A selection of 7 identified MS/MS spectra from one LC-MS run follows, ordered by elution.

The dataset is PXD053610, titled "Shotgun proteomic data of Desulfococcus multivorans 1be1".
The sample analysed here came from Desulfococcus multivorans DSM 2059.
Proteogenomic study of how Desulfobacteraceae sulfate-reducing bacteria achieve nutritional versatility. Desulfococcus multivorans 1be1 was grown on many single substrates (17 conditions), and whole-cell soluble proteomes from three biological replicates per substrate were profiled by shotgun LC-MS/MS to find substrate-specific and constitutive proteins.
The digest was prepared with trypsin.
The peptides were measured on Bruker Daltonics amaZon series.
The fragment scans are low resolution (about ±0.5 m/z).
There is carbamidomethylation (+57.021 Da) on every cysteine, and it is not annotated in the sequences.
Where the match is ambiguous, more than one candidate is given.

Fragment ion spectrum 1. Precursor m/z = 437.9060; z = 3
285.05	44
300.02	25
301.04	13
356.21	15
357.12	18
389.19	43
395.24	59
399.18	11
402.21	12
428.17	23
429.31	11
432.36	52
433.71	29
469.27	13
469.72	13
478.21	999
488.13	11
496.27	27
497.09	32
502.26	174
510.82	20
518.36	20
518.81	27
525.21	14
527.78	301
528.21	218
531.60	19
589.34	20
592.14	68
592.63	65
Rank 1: GAEVAPSGWRPGK [99%]
Chemical formula: C58H90N18O17
Bonds covered: 2 of 12
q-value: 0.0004
Organism: Desulfococcus multivorans
Order taken from the database: G1-E3, A5-K13
Fragment matches:
285.05	44 <?>
300.02	25 <?>
301.04	13 <?>
356.21	15 <?>
357.12	18 <?>
389.19	43 <?>
395.24	59 <?>
399.18	11 <?>
402.21	12 <?>
428.17	23 <?>
429.31	11 <?>
432.36	52 <?>
433.71	29 <?>
469.27	13 <?>
469.72	13 <?>
478.21	999 <y9^2>
488.13	11 <?>
496.27	27 <?>
497.09	32 <?>
502.26	174 <?>
510.82	20 <?>
518.36	20 <?>
518.81	27 <?>
525.21	14 <?>
527.78	301 <y10^2>
528.21	218 <?>
531.60	19 <?>
589.34	20 <?>
592.14	68 <?>
592.63	65 <?>

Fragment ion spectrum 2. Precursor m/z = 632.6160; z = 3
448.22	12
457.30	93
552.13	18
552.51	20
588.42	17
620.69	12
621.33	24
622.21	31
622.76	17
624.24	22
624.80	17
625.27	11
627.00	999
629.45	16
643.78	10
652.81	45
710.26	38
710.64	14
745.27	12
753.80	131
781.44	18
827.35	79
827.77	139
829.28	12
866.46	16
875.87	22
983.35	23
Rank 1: EIFSDEFDRPHTCDK [90%]
Chemical formula: C81H118N22O29S
Bonds covered: 5 of 14
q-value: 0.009
Organism: Desulfococcus multivorans
Order taken from the database: E1-I2, E6-D8, R9-K15
Fragment matches:
448.22	12 <?>
457.30	93 <y7^2>
552.13	18 <?>
552.51	20 <?>
588.42	17 <?>
620.69	12 <?>
621.33	24 <?>
622.21	31 <?>
622.76	17 <?>
624.24	22 <?>
624.80	17 <?>
625.27	11 <?>
627.00	999 <precursor-H2O^3>
629.45	16 <?>
643.78	10 <?>
652.81	45 <y10^2>
710.26	38 <y11^2>
710.64	14 <?>
745.27	12 <?>
753.80	131 <y12^2>
781.44	18 <?>
827.35	79 <?>
827.77	139 <y13^2>
829.28	12 <?>
866.46	16 <?>
875.87	22 <?>
983.35	23 <b8>

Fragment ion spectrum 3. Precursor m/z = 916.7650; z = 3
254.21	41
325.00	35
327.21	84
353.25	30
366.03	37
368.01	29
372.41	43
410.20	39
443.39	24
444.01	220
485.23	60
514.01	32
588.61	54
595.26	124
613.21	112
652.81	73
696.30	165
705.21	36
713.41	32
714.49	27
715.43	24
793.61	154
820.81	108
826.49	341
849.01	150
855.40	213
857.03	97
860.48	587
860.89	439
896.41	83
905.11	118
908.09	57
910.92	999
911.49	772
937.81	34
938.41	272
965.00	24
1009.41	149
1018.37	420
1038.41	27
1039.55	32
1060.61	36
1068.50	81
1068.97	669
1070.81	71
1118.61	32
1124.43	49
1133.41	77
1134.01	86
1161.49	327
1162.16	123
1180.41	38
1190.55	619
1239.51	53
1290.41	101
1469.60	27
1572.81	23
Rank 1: AVTVGGQTCYPFYQFEGEMPNKPK [90%]
Chemical formula: C124H182N30O37S2
Bonds covered: 10 of 23
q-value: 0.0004
Organism: Desulfococcus multivorans
Order taken from the database: A1-T3, T8-C9, Y10-Y13, E16-N21, K22-K24
Fragment matches:
254.21	41 <b3-H2O>
325.00	35 <?>
327.21	84 <?>
353.25	30 <b4-H2O>
366.03	37 <?>
368.01	29 <?>
372.41	43 <y3>
410.20	39 <b5-H2O>
443.39	24 <?>
444.01	220 <?>
485.23	60 <b6>
514.01	32 <?>
588.61	54 <?>
595.26	124 <b7-H2O>
613.21	112 <b7>
652.81	73 <y11^2>
696.30	165 <b8-H2O or y6-H2O>
705.21	36 <?>
713.41	32 <?>
714.49	27 <?>
715.43	24 <?>
793.61	154 <y20^3>
820.81	108 <y21-H2O^3 or y21-NH3^3>
826.49	341 <y21^3>
849.01	150 <?>
855.40	213 <?>
857.03	97 <?>
860.48	587 <b15^2>
860.89	439 <?>
896.41	83 <?>
905.11	118 <?>
908.09	57 <?>
910.92	999 <precursor-H2O^3>
911.49	772 <?>
937.81	34 <?>
938.41	272 <y15^2>
965.00	24 <?>
1009.41	149 <?>
1018.37	420 <y16^2 or b18^2>
1038.41	27 <?>
1039.55	32 <?>
1060.61	36 <?>
1068.50	81 <?>
1068.97	669 <y17^2>
1070.81	71 <?>
1118.61	32 <?>
1124.43	49 <?>
1133.41	77 <?>
1134.01	86 <?>
1161.49	327 <y19^2>
1162.16	123 <?>
1180.41	38 <?>
1190.55	619 <?>
1239.51	53 <?>
1290.41	101 <?>
1469.60	27 <?>
1572.81	23 <b14>

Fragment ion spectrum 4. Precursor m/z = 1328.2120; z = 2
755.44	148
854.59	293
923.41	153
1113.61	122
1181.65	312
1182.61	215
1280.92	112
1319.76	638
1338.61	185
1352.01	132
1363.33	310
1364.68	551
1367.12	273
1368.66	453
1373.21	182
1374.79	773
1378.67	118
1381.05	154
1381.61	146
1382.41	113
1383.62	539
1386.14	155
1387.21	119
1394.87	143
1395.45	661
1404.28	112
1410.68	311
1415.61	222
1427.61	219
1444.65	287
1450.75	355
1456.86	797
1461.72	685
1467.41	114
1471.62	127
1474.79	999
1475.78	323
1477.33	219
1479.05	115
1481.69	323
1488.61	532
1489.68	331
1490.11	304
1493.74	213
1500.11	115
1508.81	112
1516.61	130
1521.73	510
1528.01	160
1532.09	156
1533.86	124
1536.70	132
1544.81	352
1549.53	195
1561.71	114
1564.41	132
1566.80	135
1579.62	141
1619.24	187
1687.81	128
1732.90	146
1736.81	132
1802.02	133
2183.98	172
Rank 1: NIAMHIAATNPAGIVPDDVPADLLAR [90%]
Chemical formula: C116H191N33O36S
Bonds covered: 8 of 25
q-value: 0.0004
Organism: Desulfococcus multivorans
Order taken from the database: N1-M4, H5-T9, N10-P11, G13-V15, P16-D18, P20-D22, L23-R26
Fragment matches:
755.44	148 <y7>
854.59	293 <y8>
923.41	153 <b9>
1113.61	122 <y22^2>
1181.65	312 <y11>
1182.61	215 <y11 iso1>
1280.92	112 <?>
1319.76	638 <?>
1338.61	185 <?>
1352.01	132 <?>
1363.33	310 <?>
1364.68	551 <?>
1367.12	273 <?>
1368.66	453 <?>
1373.21	182 <?>
1374.79	773 <?>
1378.67	118 <?>
1381.05	154 <?>
1381.61	146 <?>
1382.41	113 <?>
1383.62	539 <?>
1386.14	155 <?>
1387.21	119 <?>
1394.87	143 <?>
1395.45	661 <?>
1404.28	112 <?>
1410.68	311 <?>
1415.61	222 <?>
1427.61	219 <?>
1444.65	287 <?>
1450.75	355 <y14>
1456.86	797 <b15-H2O>
1461.72	685 <?>
1467.41	114 <?>
1471.62	127 <?>
1474.79	999 <b15>
1475.78	323 <b15 iso1>
1477.33	219 <?>
1479.05	115 <?>
1481.69	323 <?>
1488.61	532 <?>
1489.68	331 <?>
1490.11	304 <?>
1493.74	213 <?>
1500.11	115 <?>
1508.81	112 <?>
1516.61	130 <?>
1521.73	510 <y15>
1528.01	160 <?>
1532.09	156 <?>
1533.86	124 <?>
1536.70	132 <?>
1544.81	352 <?>
1549.53	195 <?>
1561.71	114 <?>
1564.41	132 <?>
1566.80	135 <?>
1579.62	141 <?>
1619.24	187 <?>
1687.81	128 <?>
1732.90	146 <y17>
1736.81	132 <?>
1802.02	133 <b18>
2183.98	172 <b22>

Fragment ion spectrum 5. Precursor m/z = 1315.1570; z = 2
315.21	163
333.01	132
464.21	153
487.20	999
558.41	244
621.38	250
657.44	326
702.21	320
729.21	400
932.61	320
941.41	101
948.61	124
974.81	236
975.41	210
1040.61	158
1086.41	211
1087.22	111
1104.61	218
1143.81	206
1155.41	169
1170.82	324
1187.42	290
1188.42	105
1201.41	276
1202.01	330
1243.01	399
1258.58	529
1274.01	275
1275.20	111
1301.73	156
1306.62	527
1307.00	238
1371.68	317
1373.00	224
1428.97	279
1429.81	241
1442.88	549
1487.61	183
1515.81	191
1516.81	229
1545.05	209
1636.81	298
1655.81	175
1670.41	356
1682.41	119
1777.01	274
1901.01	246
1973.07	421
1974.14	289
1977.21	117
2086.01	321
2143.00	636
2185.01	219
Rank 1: TTELVIPGYAAAIAGDVEEELPGWK [90%]
Chemical formula: C120H185N27O39
Bonds covered: 11 of 24
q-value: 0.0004
Organism: Desulfococcus multivorans
Order taken from the database: T1-L4, P7-Y9, I13-A14, V17-E19, E20-L21, P22-G23, W24-K25
Fragment matches:
315.21	163 <y2-H2O>
333.01	132 <y2>
464.21	153 <?>
487.20	999 <y4>
558.41	244 <?>
621.38	250 <?>
657.44	326 <b6>
702.21	320 <?>
729.21	400 <y6>
932.61	320 <?>
941.41	101 <?>
948.61	124 <?>
974.81	236 <?>
975.41	210 <?>
1040.61	158 <?>
1086.41	211 <y9>
1087.22	111 <y9 iso1>
1104.61	218 <?>
1143.81	206 <?>
1155.41	169 <?>
1170.82	324 <?>
1187.42	290 <b12>
1188.42	105 <b12 iso1>
1201.41	276 <y10>
1202.01	330 <?>
1243.01	399 <?>
1258.58	529 <y11>
1274.01	275 <?>
1275.20	111 <?>
1301.73	156 <?>
1306.62	527 <precursor-H2O^2>
1307.00	238 <precursor-NH3^2>
1371.68	317 <b14>
1373.00	224 <?>
1428.97	279 <b15>
1429.81	241 <b15 iso1>
1442.88	549 <y13>
1487.61	183 <?>
1515.81	191 <a16>
1516.81	229 <?>
1545.05	209 <?>
1636.81	298 <?>
1655.81	175 <y16>
1670.41	356 <?>
1682.41	119 <?>
1777.01	274 <?>
1901.01	246 <b19>
1973.07	421 <y19>
1974.14	289 <y19 iso1>
1977.21	117 <?>
2086.01	321 <y20>
2143.00	636 <b21>
2185.01	219 <y21>

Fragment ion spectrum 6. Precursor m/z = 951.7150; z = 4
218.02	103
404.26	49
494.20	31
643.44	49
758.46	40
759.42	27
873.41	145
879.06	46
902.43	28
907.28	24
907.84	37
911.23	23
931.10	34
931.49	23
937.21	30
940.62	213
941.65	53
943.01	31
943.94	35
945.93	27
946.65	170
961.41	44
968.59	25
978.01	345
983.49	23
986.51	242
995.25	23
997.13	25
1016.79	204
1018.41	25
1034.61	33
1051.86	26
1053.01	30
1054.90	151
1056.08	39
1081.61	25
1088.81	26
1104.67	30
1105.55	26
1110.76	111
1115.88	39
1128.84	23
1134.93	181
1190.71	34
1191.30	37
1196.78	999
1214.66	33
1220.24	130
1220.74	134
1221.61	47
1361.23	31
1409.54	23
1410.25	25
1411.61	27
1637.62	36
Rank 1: IAMEVWDMRPTDWAESALKPFEDVLDDPAAWAK [90%]
Chemical formula: C173H255N41O52S2
Bonds covered: 8 of 32
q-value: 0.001
Organism: Desulfococcus multivorans
Order taken from the database: I1-V24, P28-A29
Fragment matches:
218.02	103 <y2>
404.26	49 <y3>
494.20	31 <?>
643.44	49 <y6>
758.46	40 <y7>
759.42	27 <?>
873.41	145 <y8>
879.06	46 <?>
902.43	28 <?>
907.28	24 <?>
907.84	37 <?>
911.23	23 <?>
931.10	34 <?>
931.49	23 <?>
937.21	30 <?>
940.62	213 <?>
941.65	53 <?>
943.01	31 <?>
943.94	35 <?>
945.93	27 <?>
946.65	170 <?>
961.41	44 <?>
968.59	25 <y9-H2O>
978.01	345 <b25^3 or y18-H2O^2>
983.49	23 <?>
986.51	242 <y9>
995.25	23 <?>
997.13	25 <?>
1016.79	204 <?>
1018.41	25 <?>
1034.61	33 <?>
1051.86	26 <?>
1053.01	30 <?>
1054.90	151 <b27^3>
1056.08	39 <?>
1081.61	25 <?>
1088.81	26 <?>
1104.67	30 <?>
1105.55	26 <?>
1110.76	111 <b29^3>
1115.88	39 <?>
1128.84	23 <?>
1134.93	181 <?>
1190.71	34 <?>
1191.30	37 <?>
1196.78	999 <?>
1214.66	33 <?>
1220.24	130 <b32^3>
1220.74	134 <?>
1221.61	47 <?>
1361.23	31 <?>
1409.54	23 <?>
1410.25	25 <?>
1411.61	27 <?>
1637.62	36 <?>

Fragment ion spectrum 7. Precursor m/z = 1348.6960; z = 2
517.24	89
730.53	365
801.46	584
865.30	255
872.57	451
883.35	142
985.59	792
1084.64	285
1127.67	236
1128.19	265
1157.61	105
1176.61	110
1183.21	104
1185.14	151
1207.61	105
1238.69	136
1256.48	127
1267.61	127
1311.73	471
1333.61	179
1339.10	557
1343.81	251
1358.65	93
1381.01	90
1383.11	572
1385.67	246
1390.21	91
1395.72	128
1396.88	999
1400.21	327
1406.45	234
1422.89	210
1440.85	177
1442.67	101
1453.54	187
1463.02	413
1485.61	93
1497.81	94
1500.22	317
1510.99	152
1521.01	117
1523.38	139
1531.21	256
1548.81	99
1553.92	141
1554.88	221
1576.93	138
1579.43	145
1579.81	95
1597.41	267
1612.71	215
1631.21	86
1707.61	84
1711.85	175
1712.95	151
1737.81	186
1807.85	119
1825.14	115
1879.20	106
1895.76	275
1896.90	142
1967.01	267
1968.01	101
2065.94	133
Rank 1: EVVDPEDVEMLQDLVLAAVNDALAK [99%]
Chemical formula: C117H194N28O42S
Bonds covered: 12 of 24
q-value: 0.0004
Organism: Desulfococcus multivorans
Order taken from the database: E1-V3, P5-V8, E9-M10, Q12-L14, D21-K25
Fragment matches:
517.24	89 <y5>
730.53	365 <y7>
801.46	584 <y8>
865.30	255 <?>
872.57	451 <y9>
883.35	142 <b8>
985.59	792 <y10>
1084.64	285 <y11>
1127.67	236 <y21^2>
1128.19	265 <?>
1157.61	105 <?>
1176.61	110 <?>
1183.21	104 <?>
1185.14	151 <y22^2>
1207.61	105 <?>
1238.69	136 <b11-H2O>
1256.48	127 <b11>
1267.61	127 <?>
1311.73	471 <?>
1333.61	179 <?>
1339.10	557 <?>
1343.81	251 <?>
1358.65	93 <?>
1381.01	90 <?>
1383.11	572 <?>
1385.67	246 <?>
1390.21	91 <?>
1395.72	128 <?>
1396.88	999 <?>
1400.21	327 <?>
1406.45	234 <?>
1422.89	210 <y14-H2O>
1440.85	177 <y14>
1442.67	101 <?>
1453.54	187 <?>
1463.02	413 <?>
1485.61	93 <?>
1497.81	94 <?>
1500.22	317 <?>
1510.99	152 <?>
1521.01	117 <?>
1523.38	139 <?>
1531.21	256 <?>
1548.81	99 <?>
1553.92	141 <y15>
1554.88	221 <?>
1576.93	138 <?>
1579.43	145 <?>
1579.81	95 <?>
1597.41	267 <?>
1612.71	215 <b14>
1631.21	86 <?>
1707.61	84 <?>
1711.85	175 <b15>
1712.95	151 <b15 iso1>
1737.81	186 <?>
1807.85	119 <b16-NH3>
1825.14	115 <?>
1879.20	106 <?>
1895.76	275 <?>
1896.90	142 <?>
1967.01	267 <b18>
1968.01	101 <b18 iso1>
2065.94	133 <b19>